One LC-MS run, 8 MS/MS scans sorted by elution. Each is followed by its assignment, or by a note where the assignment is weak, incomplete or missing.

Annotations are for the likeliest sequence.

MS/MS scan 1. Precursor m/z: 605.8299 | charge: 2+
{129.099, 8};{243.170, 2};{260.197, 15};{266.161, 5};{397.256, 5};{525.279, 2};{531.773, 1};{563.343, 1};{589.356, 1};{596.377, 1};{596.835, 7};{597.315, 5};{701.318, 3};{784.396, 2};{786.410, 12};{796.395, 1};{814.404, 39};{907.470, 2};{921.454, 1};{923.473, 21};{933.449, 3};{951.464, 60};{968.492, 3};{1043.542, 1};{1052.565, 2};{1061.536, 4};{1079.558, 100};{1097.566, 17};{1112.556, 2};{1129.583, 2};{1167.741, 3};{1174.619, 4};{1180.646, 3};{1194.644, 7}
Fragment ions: 260.197 (y2 +KL); 397.256 (y3 +H); 701.318 (b7); 814.404 (b8 +L); 951.464 (b9 +H); 1079.558 (b10 +K); 243.170 (y2-NH3); 796.395 (b8-H2O); 933.449 (b9-H2O); 531.773 (b10-NH3^2); 786.410 (a8); 923.473 (a9); 597.315 (precursor-NH3^2); 266.161 (int. HK)
Assignment: SPREGSSLHKL
Estimated probability: 90%
Alternatives: n/a
Modified residues: none

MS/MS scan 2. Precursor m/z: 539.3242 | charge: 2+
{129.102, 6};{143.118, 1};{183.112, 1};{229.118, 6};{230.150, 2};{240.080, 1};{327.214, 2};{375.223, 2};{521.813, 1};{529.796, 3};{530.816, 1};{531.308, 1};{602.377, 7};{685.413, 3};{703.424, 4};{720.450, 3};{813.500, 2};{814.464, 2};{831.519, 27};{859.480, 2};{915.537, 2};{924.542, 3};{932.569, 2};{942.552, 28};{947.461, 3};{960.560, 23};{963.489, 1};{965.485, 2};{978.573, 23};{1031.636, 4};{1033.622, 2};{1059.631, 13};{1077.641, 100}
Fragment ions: 375.223 (y3 +KEV); 327.214 (b3 +AVR); 602.377 (b5 +FK); 703.424 (b6 +T); 831.519 (b7 +K); 960.560 (b8 +E); 229.118 (y2-H2O); 685.413 (b6-H2O); 813.500 (b7-H2O); 942.552 (b8-H2O); 143.118 (a2); 932.569 (a8); 1077.641 (precursor)
Assignment: AVRFKTKEV
Estimated probability: 99%
Alternatives: n/a
Modified residues: none

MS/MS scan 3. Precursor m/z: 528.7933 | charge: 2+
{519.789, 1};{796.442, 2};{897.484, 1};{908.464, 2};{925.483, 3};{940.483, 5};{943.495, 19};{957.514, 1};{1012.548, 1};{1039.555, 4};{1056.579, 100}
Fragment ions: 957.514 (y8); 796.442 (b7); 925.483 (b8 +E); 940.483 (y8-NH3); 908.464 (b8-NH3); 519.789 (precursor-H2O^2); 1056.579 (precursor)
Assignment: VPRTRGEEL
Estimated probability: 90%
Alternatives: n/a
Modified residues: none

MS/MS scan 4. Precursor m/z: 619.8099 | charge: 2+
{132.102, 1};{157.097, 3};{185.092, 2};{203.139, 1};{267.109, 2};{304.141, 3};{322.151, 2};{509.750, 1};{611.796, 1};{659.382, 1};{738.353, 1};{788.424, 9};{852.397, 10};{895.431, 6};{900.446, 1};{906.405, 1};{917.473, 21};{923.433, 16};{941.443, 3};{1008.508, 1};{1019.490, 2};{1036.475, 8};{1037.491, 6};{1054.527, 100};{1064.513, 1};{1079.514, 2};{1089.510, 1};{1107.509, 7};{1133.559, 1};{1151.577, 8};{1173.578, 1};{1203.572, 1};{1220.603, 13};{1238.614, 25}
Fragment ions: 132.102 (y1 +L); 203.139 (y2 +A); 659.382 (y6); 788.424 (y7 +E); 917.473 (y8 +E); 1054.527 (y9 +H); 1151.577 (y10 +P); 185.092 (b2 +SP); 322.151 (b3 +H); 1036.475 (b9); 1107.509 (b10 +A); 900.446 (y8-NH3); 1037.491 (y9-NH3); 1133.559 (y10-H2O); 304.141 (b3-H2O); 1089.510 (b10-H2O); 157.097 (a2); 1079.514 (a10); 1238.614 (precursor); 267.109 (int. HE)
Assignment: SPHEERVSNAL
Estimated probability: 99%
Alternatives: n/a
Modified residues: none

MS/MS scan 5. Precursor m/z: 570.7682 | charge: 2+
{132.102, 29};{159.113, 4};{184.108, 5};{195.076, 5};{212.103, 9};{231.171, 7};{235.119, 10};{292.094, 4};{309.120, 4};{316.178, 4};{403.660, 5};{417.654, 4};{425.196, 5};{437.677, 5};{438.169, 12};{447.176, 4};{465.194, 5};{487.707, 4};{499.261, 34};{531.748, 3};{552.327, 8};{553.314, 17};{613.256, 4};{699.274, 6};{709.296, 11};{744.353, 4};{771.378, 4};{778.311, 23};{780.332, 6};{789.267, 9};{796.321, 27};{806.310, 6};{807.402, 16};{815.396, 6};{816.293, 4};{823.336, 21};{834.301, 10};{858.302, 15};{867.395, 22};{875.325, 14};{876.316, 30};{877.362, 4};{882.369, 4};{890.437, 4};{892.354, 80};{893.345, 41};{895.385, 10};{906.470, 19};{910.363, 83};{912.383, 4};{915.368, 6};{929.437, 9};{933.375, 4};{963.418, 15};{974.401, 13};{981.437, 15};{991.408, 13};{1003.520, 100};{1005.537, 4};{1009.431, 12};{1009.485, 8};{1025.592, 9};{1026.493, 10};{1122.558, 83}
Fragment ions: 132.102 (y1 +L); 231.171 (y2 +V); 744.353 (y7); 815.396 (y8 +A); 929.437 (y9 +N); 1026.493 (y10 +P); 212.103 (b2 +NP); 823.336 (b8); 910.363 (b9 +S); 1009.431 (b10 +V); 195.076 (b2-NH3); 309.120 (b3-NH3); 806.310 (b8-NH3); 403.660 (b8-NH3^2); 892.354 (b9-H2O); 893.345 (b9-NH3); 447.176 (b9-NH3^2); 991.408 (b10-H2O); 184.108 (a2); 882.369 (a9); 981.437 (a10)
Assignment: NPNASHSDSVL
Estimated probability: 99%
Alternatives: n/a
Modified residues: none

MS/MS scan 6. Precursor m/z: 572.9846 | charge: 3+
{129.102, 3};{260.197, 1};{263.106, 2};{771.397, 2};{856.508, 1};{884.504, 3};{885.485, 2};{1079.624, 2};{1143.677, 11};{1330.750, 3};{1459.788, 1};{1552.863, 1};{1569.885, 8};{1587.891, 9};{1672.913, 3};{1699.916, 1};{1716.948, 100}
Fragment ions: 1330.750 (y11); 1459.788 (y12 +E); 1569.885 (b13); 1552.863 (b13-NH3); 1716.948 (precursor)
Assignment: TRELRVLYGPRLDE
Estimated probability: 60%
Alternatives: n/a

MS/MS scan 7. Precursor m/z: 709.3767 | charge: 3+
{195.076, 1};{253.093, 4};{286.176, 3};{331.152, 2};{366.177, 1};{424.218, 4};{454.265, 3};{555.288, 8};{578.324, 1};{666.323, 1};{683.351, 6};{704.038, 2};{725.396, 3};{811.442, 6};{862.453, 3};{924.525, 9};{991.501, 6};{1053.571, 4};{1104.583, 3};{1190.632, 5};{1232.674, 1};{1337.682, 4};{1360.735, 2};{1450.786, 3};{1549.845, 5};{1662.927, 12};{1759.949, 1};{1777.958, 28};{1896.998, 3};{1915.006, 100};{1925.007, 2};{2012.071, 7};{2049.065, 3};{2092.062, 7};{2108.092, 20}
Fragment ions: 555.288 (y5); 683.351 (y6 +Q); 811.442 (y7 +K); 924.525 (y8 +L); 1053.571 (y9 +E); 1190.632 (y10 +H); 1337.682 (y11 +F); 1450.786 (y12 +I); 1549.845 (y13 +V); 1662.927 (y14 +I); 1777.958 (y15 +D); 1915.006 (y16 +H); 2012.071 (y17 +P); 666.323 (y6-NH3); 1759.949 (y15-H2O); 1896.998 (y16-H2O); 195.076 (b2-NH3); 331.152 (b3-H2O); 253.093 (int. HD); 366.177 (int. HDI)
Assignment: NPHDIVIFHELKQPRAPD
Estimated probability: 99%
Alternatives: n/a
Modified residues: none

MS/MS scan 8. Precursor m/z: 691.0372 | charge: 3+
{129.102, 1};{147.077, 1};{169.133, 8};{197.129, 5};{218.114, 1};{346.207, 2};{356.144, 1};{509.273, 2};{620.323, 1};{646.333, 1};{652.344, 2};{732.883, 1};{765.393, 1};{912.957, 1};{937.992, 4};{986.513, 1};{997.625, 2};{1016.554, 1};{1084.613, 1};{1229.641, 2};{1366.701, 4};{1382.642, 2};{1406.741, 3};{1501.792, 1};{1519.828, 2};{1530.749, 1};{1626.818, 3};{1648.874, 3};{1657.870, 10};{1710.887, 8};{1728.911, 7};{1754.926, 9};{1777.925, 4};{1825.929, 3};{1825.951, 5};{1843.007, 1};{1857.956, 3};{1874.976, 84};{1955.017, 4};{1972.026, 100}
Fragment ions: 147.077 (y1 +Q); 218.114 (y2 +A); 346.207 (y3 +K); 509.273 (y4 +Y); 646.333 (y5 +H); 1016.554 (y8 +TRI); 1406.741 (y11 +NYL); 1519.828 (y12 +I); 1648.874 (y13 +E); 1777.925 (y14 +E); 1874.976 (y15 +P); 937.992 (y15^2); 1972.026 (y16 +P); 986.513 (y16^2); 197.129 (b2 +VP); 1857.956 (y15-NH3); 1955.017 (y16-NH3); 169.133 (a2); 356.144 (int. PEE)
Assignment: VPPEEINYLTRIHYKAQ
Estimated probability: 99%
Alternatives: n/a
Modified residues: none

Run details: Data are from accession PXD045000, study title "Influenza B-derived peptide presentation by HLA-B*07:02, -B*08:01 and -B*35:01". Organism: Homo sapiens. Conditions of this sample: strain: C1R.B*07:02; material: B-lymphoblastoid cells; genotype: transfected with HLA-B*07:02; treatment: uninfected; extract: HLA class I peptides immunopurified with W6/32 antibody; fraction: pool 9. No enzymatic digestion preceded the measurement of these peptides. Measurements were performed with Q Exactive as the instrument.